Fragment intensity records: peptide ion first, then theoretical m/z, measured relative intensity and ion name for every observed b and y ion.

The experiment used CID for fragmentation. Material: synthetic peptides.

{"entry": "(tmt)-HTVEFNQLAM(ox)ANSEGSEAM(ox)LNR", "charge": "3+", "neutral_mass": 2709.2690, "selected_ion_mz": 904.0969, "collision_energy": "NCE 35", "masses": [708.861, 1045.986, 744.379, 801.401, 1211.564, 1268.586, 599.825, 893.415, 543.282, 1155.022, 635.343, 1081.505, 844.917, 877.396, 1269.679, 836.393, 620.318, 1109.489, 1022.457, 1223.532, 937.949, 981.465, 549.281, 1198.642, 749.361, 1294.569, 402.246, 1441.605, 957.499, 567.345, 1085.558, 1512.642, 756.825, 843.456, 1072.473, 696.388, 289.162, 479.253, 813.367, 721.306, 934.417, 1416.714, 647.788, 909.438, 1487.751, 367.229, 612.270, 468.277, 1172.531, 422.232, 1007.951, 1122.007, 1601.794, 1625.726], "heights": [100, 68, 66, 62, 53, 53, 51, 49, 48, 46, 45, 42, 34, 32, 32, 30, 29, 28, 25, 25, 24, 24, 23, 19, 18, 17, 15, 15, 14, 13, 13, 13, 12, 11, 11, 10, 9, 9, 9, 7, 7, 7, 5, 5, 5, 4, 4, 3, 3, 2, 2, 2, 2, 1], "label": ["b10 2+", "b17 2+", "b11 2+", "b12 2+", "b20 2+", "b21 2+", "b8 2+", "y8", "b7 2+", "b19 2+", "b9 2+", "b18 2+", "b13 2+", "y16 2+", "b9", "y7", "y5", "y10", "y9", "y11", "b15 2+", "b16 2+", "y4", "b8", "y6", "y12", "y3", "y13", "b6", "b3", "b7", "y14", "y14 2+", "b5", "y19 2+", "b4", "y2", "b6 2+", "y15 2+", "y13 2+", "y17 2+", "b10", "y12 2+", "b14 2+", "b11", "b1", "y11 2+", "b2", "y21 2+", "b5 2+", "y18 2+", "y20 2+", "b12", "y15"]}

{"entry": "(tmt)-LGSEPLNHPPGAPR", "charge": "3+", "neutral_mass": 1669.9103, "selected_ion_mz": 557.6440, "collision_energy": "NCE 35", "masses": [594.336, 539.298, 528.291, 297.672, 616.350, 497.283, 940.530, 826.487, 1077.589, 366.201, 400.230, 700.380, 731.395, 249.145, 587.825, 664.862, 713.403, 423.222, 487.308, 845.438, 343.209, 175.119, 272.172, 479.764, 592.812, 636.351, 748.907, 958.522], "heights": [100, 60, 56, 41, 41, 35, 31, 11, 10, 9, 9, 8, 8, 7, 5, 5, 5, 4, 4, 4, 3, 2, 2, 2, 2, 2, 2, 1], "label": ["y6", "b8 2+", "y10 2+", "y6 2+", "b4", "y5", "b7", "b6", "b8", "y7 2+", "y4", "b12 2+", "y7", "y5 2+", "b9 2+", "b11 2+", "b5", "y8 2+", "b3", "y8", "y3", "y1", "y2", "y9 2+", "y11 2+", "b10 2+", "b13 2+", "y9"]}

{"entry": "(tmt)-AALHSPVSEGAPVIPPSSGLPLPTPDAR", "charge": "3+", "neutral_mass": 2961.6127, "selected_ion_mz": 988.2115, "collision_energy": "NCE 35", "masses": [1404.748, 625.341, 779.943, 702.878, 723.401, 1249.674, 857.480, 1558.879, 866.473, 589.822, 1154.149, 1049.081, 673.867, 709.419, 656.336, 1713.953, 1253.199, 622.387, 759.420, 1307.695, 1517.832, 654.351, 828.470, 453.274, 458.236, 561.311, 905.541, 920.512, 1178.637, 1394.758, 1445.795, 808.954, 964.028, 1036.579, 1121.615, 1123.611, 1171.124, 485.328, 892.999, 921.510, 979.557, 1097.607, 1202.676, 1210.643, 1239.653, 355.213, 372.244, 769.420, 806.472, 1029.547, 1079.081, 1127.608, 1301.726, 1616.901], "heights": [100, 90, 87, 78, 69, 32, 31, 29, 20, 19, 18, 17, 15, 13, 12, 12, 7, 6, 6, 6, 6, 5, 5, 4, 4, 4, 4, 4, 4, 4, 4, 3, 3, 3, 3, 3, 3, 2, 2, 2, 2, 2, 2, 2, 2, 1, 1, 1, 1, 1, 1, 1, 1, 1], "label": ["y14", "b11 2+", "b14 2+", "y14 2+", "b13 2+", "b11", "y17 2+", "b14", "y8", "b10 2+", "b22 2+", "b20 2+", "b12 2+", "b5", "y6", "y17", "b24 2+", "b4", "y15 2+", "y13", "y15", "y13 2+", "b15 2+", "b7 2+", "y4", "b9 2+", "b7", "b17 2+", "b10", "b27 2+", "b13", "y16 2+", "b18 2+", "y10", "b9", "y11", "y24 2+", "b3", "y18 2+", "y19 2+", "y9", "b21 2+", "b23 2+", "y12", "y25 2+", "b5 2+", "b2", "y7", "b6", "y21 2+", "y22 2+", "y23 2+", "b25 2+", "y16"]}

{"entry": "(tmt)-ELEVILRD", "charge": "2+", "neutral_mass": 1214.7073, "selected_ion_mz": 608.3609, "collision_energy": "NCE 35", "masses": [541.842, 813.492, 700.408, 601.339, 857.509, 615.382, 926.576, 359.213, 744.425, 472.297, 516.314, 403.230, 290.146], "heights": [100, 50, 42, 33, 22, 21, 21, 16, 10, 9, 4, 3, 2], "label": ["b7 2+", "b5", "b4", "b3", "y7", "y5", "b6", "b1", "y6", "b2", "y4", "y3", "y2"]}